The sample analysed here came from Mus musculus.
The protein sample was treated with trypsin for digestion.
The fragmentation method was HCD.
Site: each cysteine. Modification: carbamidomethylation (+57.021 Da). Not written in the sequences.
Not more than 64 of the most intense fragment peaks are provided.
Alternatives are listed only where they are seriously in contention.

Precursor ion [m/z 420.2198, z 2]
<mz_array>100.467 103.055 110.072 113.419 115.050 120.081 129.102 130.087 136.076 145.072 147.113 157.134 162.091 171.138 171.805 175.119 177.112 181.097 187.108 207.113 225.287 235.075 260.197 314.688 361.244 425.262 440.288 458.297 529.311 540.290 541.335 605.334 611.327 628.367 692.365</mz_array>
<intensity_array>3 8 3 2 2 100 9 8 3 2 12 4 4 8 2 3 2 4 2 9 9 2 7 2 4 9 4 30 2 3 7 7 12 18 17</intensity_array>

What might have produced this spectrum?
FSM[Oxidation]PTLK
Posterior probability: 0.99
Could also be: none

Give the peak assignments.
[(120.08, "immonium F"), (129.10, "y1-H2O"), (130.09, "y1-NH3"), (147.11, "y1"), (207.11, "a2"), (235.08, "internal SM[Oxidation]"), (260.20, "y2"), (361.24, "y3"), (440.29, "y4-H2O"), (458.30, "y4"), (541.34, "y5-CH4SO"), (605.33, "y5"), (628.37, "y6-CH4SO"), (692.37, "y6")]

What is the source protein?
AHNAK nucleoprotein (Ahnak, E9Q616), residues 1133 to 1139.

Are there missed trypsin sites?
Missed cleavages: none.

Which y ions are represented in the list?
y1, y2, y3, y4, y5 and y6.

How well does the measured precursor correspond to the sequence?
Expected m/z 420.2202; deviation -1.0 ppm.